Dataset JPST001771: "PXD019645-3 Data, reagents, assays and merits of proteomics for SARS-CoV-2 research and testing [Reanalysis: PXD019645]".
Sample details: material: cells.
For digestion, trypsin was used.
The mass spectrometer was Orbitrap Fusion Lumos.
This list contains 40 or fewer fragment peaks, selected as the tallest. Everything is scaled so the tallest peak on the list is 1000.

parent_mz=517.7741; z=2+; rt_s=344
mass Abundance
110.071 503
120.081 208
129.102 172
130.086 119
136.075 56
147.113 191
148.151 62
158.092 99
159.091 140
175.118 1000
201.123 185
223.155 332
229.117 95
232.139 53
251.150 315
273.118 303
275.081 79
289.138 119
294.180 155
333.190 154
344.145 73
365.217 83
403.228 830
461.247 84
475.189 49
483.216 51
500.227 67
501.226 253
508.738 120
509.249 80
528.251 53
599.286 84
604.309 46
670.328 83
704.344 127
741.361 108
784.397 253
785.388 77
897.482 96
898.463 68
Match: HLYNAAAFK [99%]
Modified residues: none
Theoretical neutral mass: 1033.5345 Da
Bond coverage: 7 of 8
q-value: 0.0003
Precursor neutral mass: 1033.534 Da
Matched peaks: 110.071 = imm. H, 120.081 = imm. F, 129.102 = y(1)-H2O+, 130.086 = y(1)-NH3+, 136.075 = imm. Y, 147.113 = y(1)+, 223.155 = a(2)+, 251.150 = b(2)+, 294.180 = y(2)+, 365.217 = y(3)+, 528.251 = b(4)+, 599.286 = b(5)+, 604.309 = y(6)-NH3+, 670.328 = b(6)+, 741.361 = b(7)+, 784.397 = y(7)+, 897.482 = y(8)+